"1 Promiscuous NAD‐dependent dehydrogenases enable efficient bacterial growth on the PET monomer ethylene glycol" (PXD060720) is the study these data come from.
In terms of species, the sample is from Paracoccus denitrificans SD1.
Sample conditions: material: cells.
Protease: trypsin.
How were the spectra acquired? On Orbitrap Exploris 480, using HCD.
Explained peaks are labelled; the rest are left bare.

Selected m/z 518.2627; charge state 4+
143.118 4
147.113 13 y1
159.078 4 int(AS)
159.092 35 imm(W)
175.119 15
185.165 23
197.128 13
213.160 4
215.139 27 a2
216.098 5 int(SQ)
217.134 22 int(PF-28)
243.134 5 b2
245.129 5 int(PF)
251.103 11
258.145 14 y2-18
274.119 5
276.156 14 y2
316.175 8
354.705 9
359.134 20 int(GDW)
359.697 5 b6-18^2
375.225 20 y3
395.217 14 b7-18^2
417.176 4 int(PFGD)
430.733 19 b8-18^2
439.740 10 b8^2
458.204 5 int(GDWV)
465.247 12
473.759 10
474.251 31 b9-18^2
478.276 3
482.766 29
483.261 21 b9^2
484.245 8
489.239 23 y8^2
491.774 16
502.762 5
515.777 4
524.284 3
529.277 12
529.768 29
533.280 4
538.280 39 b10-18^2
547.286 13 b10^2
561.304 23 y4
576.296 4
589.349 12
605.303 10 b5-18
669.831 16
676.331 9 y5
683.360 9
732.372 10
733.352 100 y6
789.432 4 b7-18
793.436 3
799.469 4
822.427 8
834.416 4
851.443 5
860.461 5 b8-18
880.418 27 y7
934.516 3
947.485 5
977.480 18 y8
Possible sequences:
* EIKDHLAASQPFGDWVEK | 99%
Formula: C94H140N24O29 | Theoretical neutral mass: 2069.0218 Da | Intensity explained: 65% | Bond coverage: 11 of 17 | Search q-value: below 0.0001 | Source protein: Glutamate synthase [NADPH] large chain (Pden_0488, A1AZA6) | Location: 441-458 | Organism: Paracoccus denitrificans | Observed mass: 2069.022 Da | Residues whose order the peaks leave open: E1-I2, K3-A8